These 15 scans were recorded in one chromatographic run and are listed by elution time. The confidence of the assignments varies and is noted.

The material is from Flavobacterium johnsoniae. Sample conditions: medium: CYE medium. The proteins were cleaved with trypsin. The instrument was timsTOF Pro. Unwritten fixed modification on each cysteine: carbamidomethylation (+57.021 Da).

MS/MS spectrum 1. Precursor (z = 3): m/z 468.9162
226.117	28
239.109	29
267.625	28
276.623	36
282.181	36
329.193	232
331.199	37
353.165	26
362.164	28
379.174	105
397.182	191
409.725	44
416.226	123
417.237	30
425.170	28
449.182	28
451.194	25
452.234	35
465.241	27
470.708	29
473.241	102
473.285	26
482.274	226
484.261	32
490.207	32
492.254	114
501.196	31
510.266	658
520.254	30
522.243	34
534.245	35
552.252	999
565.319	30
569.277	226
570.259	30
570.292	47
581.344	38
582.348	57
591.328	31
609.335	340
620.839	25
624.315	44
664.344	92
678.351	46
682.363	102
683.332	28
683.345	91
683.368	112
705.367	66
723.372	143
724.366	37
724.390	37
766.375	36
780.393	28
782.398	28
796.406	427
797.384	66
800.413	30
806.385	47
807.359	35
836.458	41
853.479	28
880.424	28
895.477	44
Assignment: no reliable match

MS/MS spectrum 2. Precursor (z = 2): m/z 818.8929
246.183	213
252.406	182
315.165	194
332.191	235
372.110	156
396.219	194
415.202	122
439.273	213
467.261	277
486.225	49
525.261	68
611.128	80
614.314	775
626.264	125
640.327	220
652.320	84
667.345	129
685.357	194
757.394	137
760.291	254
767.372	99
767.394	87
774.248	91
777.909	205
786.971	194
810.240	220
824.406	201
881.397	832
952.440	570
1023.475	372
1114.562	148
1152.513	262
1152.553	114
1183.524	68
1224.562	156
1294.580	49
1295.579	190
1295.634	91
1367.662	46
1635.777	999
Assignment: ASLAAAEAANN[Deamidated]QDYVK
How sure: low
Alternative assignments: ASLAAAEAAN[Deamidated]NQDYVK (very low); ASLAAAEAANNQ[Deamidated]DYVK (very low)
Too few site-determining ions to place the modification firmly.
Fragment ions, assuming the first: 246.183 = y2; 396.219 = b5-18; 467.261 = b6-18; 614.314 = b7; 652.320 = y5; 667.345 = b8-18; 685.357 = b8; 767.372 = y6; 881.397 = y7; 952.440 = y8; 1023.475 = y9; 1152.513 = y10; 1294.580 = y12

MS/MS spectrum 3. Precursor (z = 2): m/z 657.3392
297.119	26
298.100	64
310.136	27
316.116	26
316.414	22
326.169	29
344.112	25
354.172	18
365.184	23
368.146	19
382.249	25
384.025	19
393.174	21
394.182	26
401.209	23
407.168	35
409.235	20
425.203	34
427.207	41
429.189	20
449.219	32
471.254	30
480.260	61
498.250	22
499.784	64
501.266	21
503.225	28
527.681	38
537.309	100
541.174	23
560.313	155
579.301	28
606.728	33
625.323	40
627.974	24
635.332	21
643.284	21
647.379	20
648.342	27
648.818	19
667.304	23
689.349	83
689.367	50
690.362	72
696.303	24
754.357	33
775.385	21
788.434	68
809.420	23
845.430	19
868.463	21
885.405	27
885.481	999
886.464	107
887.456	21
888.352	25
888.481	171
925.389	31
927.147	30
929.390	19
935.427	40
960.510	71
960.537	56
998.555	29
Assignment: EGQ[Deamidated]LPVEGTINR
How sure: medium
Fragment ions: 298.100 = b3-18; 316.116 = b3; 326.169 = internal-PVE; 499.784 = y9^2; 560.313 = y5; 625.323 = b6; 648.342 = parent-18^2; 648.818 = parent-17^2; 689.349 = y6; 754.357 = b7; 788.434 = y7; 868.463 = y8-17; 885.481 = y8; 998.555 = y9

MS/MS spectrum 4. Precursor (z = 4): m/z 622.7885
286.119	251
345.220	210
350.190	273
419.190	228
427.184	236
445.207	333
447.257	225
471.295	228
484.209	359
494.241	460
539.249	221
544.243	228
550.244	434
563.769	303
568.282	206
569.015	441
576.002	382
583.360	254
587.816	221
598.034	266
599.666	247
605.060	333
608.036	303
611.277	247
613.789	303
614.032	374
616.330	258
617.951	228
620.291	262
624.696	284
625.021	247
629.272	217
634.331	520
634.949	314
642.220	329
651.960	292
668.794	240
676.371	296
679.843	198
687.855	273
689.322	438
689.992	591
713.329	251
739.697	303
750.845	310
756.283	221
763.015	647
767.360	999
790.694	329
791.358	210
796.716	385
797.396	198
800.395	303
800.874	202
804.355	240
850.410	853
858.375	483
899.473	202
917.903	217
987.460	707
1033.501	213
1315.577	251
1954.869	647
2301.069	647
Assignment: TSSFLTHDVFNN[Deamidated]HHSESQLMR
How sure: medium
Alternative assignments: TSSFLTHDVFN[Deamidated]NHHSESQLMR (very low)
Too few site-determining ions to place the modification firmly.
Fragment ions, assuming the first: 445.207 = b8^2; 494.241 = y8^2; 568.282 = b10^2; 611.277 = y10-18^2; 616.330 = y5-18; 617.951 = y15^3; 620.291 = y10^2; 634.331 = y5; 668.794 = y11-17^2; 689.322 = y17^3; 750.845 = y12^2; 767.360 = y19^3; 791.358 = y13-18^2; 850.410 = y7; 917.903 = y15-17^2; 987.460 = y8; 1033.501 = y17^2

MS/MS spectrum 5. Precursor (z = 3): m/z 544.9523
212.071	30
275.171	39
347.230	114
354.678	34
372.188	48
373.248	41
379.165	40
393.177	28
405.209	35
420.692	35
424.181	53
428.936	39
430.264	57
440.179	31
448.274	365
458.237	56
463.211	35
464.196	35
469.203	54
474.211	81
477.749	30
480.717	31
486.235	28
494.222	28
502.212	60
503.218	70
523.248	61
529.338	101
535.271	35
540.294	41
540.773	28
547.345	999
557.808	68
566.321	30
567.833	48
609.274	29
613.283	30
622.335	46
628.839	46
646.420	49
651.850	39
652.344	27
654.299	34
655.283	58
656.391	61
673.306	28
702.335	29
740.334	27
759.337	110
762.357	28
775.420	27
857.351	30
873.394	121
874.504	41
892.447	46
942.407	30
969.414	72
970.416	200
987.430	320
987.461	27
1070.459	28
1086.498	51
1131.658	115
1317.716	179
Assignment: [Glu->pyro-Glu]-EGFWKENNVVTSLK
How sure: medium
Fragment ions: 347.230 = y3; 372.188 = internal-KEN; 430.264 = y4-18; 448.274 = y4; 474.211 = a4; 486.235 = internal-KENN; 494.222 = b8^2; 502.212 = b4; 529.338 = y5-18; 547.345 = y5; 557.808 = y10-17^2; 566.321 = y10^2; 613.283 = b5-17; 646.420 = y6; 759.337 = b6; 873.394 = b7; 874.504 = y8; 969.414 = b8-18; 970.416 = b8-17; 987.430 = b8; 1086.498 = b9; 1131.658 = y10; 1317.716 = y11

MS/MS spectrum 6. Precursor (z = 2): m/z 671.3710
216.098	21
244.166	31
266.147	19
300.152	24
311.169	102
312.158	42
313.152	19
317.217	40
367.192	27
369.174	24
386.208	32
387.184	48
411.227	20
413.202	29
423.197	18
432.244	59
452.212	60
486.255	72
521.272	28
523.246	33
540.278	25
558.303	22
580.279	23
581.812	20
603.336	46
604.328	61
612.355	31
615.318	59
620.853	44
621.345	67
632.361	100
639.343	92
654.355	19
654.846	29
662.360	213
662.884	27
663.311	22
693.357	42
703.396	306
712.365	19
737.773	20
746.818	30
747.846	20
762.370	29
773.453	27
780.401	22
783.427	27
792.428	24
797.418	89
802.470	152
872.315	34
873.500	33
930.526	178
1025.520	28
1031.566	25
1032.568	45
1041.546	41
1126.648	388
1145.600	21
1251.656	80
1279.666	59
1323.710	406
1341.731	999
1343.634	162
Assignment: TNLT[Dehydrated]GAVASIDVAK
How sure: medium
Fragment ions: 216.098 = b2; 311.169 = b3-18; 312.158 = b3-17; 317.217 = y3; 432.244 = y4; 452.212 = b5-17; 523.246 = b6-17; 540.278 = b6; 620.853 = y13^2; 621.345 = b7-18; 632.361 = y6; 639.343 = b7; 662.360 = parent-18^2; 693.357 = b8-17; 703.396 = y7; 780.401 = b9-17; 797.418 = b9; 802.470 = y8; 873.500 = y9; 930.526 = y10; 1025.520 = b11; 1126.648 = y12; 1341.731 = parent

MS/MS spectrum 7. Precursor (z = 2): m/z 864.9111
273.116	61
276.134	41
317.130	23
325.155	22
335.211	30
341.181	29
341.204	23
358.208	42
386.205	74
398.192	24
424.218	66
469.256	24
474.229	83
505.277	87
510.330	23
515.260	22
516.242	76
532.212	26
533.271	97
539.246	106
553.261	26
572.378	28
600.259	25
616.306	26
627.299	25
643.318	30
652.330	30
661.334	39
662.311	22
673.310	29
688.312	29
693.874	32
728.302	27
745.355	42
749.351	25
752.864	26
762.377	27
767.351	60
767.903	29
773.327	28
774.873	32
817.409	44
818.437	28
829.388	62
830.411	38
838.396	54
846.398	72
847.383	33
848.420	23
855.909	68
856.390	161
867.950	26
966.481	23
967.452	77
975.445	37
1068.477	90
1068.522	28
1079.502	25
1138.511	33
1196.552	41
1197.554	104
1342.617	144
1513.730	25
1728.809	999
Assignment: TNGIFQTQ[Deamidated]ADIDNYK
How sure: high
Fragment ions: 273.116 = b3; 358.208 = a4; 386.205 = b4; 424.218 = y3; 505.277 = a5; 515.260 = b5-18; 516.242 = b5-17; 533.271 = b5; 539.246 = y4; 643.318 = b6-18; 652.330 = y5; 661.334 = b6; 745.355 = b7-17; 749.351 = y6-18; 762.377 = b7; 767.351 = y6; 838.396 = y7; 855.909 = parent-18^2; 856.390 = parent-17^2; 967.452 = y8; 1068.477 = y9; 1196.552 = y10; 1513.730 = y13; 1728.809 = parent

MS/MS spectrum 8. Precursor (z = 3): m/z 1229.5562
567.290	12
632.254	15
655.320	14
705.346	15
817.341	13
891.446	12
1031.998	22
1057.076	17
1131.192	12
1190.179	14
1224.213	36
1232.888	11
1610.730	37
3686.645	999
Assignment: TAESQDANFDTQTTNPANAVN[Deamidated]SVIYNDYIHESR
How sure: very low
Alternative assignments: TAESQDANFDTQTTNPANAVNSVIYN[Deamidated]DYIHESR (very low)
Too few site-determining ions to place the modification firmly.
Fragment ions, assuming the first: 632.254 = b6; 655.320 = y10^2; 817.341 = b8; 1031.998 = y18^2; 1610.730 = y13; 3686.645 = parent

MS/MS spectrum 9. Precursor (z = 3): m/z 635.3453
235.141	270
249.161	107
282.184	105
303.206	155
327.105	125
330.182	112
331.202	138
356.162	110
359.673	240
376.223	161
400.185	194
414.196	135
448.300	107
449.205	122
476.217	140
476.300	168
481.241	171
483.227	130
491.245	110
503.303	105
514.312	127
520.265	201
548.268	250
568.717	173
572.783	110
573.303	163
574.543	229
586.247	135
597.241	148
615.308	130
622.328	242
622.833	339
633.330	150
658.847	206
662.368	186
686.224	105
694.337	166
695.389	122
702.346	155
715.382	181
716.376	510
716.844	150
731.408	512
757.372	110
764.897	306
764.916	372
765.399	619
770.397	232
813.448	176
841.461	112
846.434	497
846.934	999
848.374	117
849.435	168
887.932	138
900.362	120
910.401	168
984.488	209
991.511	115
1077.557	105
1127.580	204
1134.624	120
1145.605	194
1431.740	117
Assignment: VIYVNAVN[Deamidated]DALVEEAKR
How sure: medium
Fragment ions: 376.223 = b3; 400.185 = internal-NAVN[Deamidated]; 503.303 = y4; 573.303 = y10^2; 615.308 = y5-17; 622.833 = y11^2; 715.382 = y13^2; 731.408 = y6; 764.897 = y14^2; 846.434 = y15^2; 846.934 = y15^2 13C; 1127.580 = y10-18; 1145.605 = y10

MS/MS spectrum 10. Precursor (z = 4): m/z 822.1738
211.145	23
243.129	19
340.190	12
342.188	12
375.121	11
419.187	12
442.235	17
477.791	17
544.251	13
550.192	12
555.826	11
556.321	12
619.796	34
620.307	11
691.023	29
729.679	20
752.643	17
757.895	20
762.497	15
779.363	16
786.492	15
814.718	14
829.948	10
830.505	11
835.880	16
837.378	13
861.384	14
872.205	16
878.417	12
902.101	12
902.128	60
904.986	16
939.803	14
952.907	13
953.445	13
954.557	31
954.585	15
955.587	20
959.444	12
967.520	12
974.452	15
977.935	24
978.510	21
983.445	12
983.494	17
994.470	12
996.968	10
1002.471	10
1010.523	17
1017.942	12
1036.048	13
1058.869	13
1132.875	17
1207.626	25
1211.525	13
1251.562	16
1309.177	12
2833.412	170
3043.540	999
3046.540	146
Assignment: LEPIMSNSETIHQFGNNAYGKPATGLNILR
How sure: fairly high
Fragment ions: 211.145 = internal-PI; 340.190 = b3; 342.188 = internal-PIM; 477.791 = y9^2; 691.023 = y19^3; 786.492 = y7; 829.948 = y16^2; 954.585 = y9; 967.520 = y18^2; 983.445 = b9-18; 1036.048 = y19^2; 1207.626 = y22^2; 2833.412 = y26; 3043.540 = y28

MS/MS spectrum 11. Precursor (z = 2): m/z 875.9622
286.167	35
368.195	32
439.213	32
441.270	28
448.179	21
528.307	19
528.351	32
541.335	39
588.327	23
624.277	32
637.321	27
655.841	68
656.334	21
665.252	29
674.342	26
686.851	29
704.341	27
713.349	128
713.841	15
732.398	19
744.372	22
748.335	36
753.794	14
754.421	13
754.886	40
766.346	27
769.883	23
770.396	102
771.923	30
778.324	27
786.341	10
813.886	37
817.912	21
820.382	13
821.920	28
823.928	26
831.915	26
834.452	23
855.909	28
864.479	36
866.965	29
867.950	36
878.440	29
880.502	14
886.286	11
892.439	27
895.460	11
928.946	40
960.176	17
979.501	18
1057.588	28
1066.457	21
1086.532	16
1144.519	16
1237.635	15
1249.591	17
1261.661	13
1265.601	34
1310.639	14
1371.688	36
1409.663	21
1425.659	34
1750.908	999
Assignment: VLLN[Deamidated]SSIEKEFEDVK
How sure: medium
Fragment ions: 439.213 = y7-17^2; 441.270 = b4; 528.307 = b5; 637.321 = y5; 686.851 = b12-18^2; 704.341 = y12-18^2; 713.349 = y12^2; 744.372 = b13-18^2; 769.883 = y13^2; 817.912 = y14-17^2; 866.965 = parent-18^2; 1261.661 = b11; 1310.639 = y11; 1425.659 = y12; 1750.908 = parent

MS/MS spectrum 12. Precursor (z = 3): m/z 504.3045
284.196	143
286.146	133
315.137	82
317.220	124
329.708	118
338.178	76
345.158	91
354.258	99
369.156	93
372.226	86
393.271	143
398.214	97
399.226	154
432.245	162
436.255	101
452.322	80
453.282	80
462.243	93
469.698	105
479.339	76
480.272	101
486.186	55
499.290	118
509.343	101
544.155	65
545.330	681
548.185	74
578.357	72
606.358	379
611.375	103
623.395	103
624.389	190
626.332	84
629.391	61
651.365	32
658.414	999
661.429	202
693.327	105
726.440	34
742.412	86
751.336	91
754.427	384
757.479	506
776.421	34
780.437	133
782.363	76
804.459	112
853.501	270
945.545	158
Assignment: NKPILGMVIIN[Deamidated]GLK
How sure: high
Fragment ions: 284.196 = internal-ILG; 317.220 = y3; 329.708 = y6^2; 399.226 = internal-IIN[Deamidated]G; 432.245 = y4; 436.255 = b4-17; 452.322 = internal-KPIL; 453.282 = b4; 545.330 = y5; 606.358 = b6-17; 623.395 = b6; 658.414 = y6; 754.427 = b7; 757.479 = y7; 853.501 = b8; 945.545 = y9

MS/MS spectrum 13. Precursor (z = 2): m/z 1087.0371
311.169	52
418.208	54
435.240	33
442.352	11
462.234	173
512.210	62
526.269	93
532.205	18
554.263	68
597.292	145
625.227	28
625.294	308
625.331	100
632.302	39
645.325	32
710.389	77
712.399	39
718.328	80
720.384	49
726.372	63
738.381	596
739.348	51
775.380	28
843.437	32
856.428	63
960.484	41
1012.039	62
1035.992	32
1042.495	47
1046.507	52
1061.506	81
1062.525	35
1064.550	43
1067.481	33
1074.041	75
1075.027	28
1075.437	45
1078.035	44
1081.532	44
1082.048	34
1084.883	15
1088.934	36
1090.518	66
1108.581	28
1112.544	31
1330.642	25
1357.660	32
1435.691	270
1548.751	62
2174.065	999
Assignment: AIGGYYIPNYTSFTSYLSR
How sure: fairly high
Fragment ions: 462.234 = b5; 625.294 = b6; 625.331 = y5; 710.389 = a7; 720.384 = b7-18; 726.372 = y6; 738.381 = b7; 856.428 = y14^2; 960.484 = y8; 1042.495 = y18-18^2; 1061.506 = y9; 1078.035 = parent-18^2; 1112.544 = b10; 1435.691 = y12; 1548.751 = b14

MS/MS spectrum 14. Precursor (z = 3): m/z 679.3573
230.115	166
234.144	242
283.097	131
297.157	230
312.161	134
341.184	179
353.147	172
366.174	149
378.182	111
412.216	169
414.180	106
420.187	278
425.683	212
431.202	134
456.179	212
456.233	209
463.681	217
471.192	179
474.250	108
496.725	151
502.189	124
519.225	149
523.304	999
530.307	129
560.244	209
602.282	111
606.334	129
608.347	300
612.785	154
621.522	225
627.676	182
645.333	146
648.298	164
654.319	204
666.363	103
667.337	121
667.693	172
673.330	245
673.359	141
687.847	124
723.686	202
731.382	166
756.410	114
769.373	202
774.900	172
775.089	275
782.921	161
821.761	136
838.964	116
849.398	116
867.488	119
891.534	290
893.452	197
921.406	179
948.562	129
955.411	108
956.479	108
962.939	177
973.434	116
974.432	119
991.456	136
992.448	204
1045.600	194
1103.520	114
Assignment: GGSASIFAN[Deamidated]NAPGGIINFISK
How sure: low
Alternative assignments: GGSASIFANN[Deamidated]APGGIINFISK (very low)
Too few site-determining ions to place the modification firmly.
Fragment ions, assuming the first: 234.144 = y2; 523.304 = y10^2; 602.282 = b7-18; 608.347 = y5; 673.330 = b8-18; 673.359 = y13^2; 838.964 = y16^2; 891.534 = y8; 948.562 = y9; 973.434 = b11-18; 974.432 = b11-17; 991.456 = b11; 1045.600 = y10

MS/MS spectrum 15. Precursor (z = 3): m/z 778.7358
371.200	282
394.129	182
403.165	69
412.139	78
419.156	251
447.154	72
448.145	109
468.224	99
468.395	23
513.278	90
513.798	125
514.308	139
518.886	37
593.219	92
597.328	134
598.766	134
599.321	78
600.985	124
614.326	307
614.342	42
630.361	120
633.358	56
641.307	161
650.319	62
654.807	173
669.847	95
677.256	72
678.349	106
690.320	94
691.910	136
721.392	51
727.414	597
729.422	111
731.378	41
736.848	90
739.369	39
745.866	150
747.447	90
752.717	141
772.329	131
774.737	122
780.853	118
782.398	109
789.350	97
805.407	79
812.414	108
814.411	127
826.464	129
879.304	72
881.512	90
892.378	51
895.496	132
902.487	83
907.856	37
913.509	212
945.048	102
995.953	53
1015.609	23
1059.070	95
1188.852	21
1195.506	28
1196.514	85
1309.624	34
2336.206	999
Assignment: YDDAQT[Dehydrated]IYKDLLSVLTAASHK
How sure: medium
Alternative assignments: YDDAQTIYKD[Dehydrated]LLSVLTAASHK (very low)
Too few site-determining ions to place the modification firmly.
Fragment ions, assuming the first: 371.200 = y3; 394.129 = b3; 447.154 = b4-18; 513.278 = y5; 513.798 = y10^2; 593.219 = b5; 614.326 = y6; 654.807 = b11^2; 691.910 = y13^2; 727.414 = y7; 745.866 = b13-18^2; 772.329 = b7-17; 789.350 = b7; 826.464 = y8; 895.496 = y9-18; 913.509 = y9; 1195.506 = b10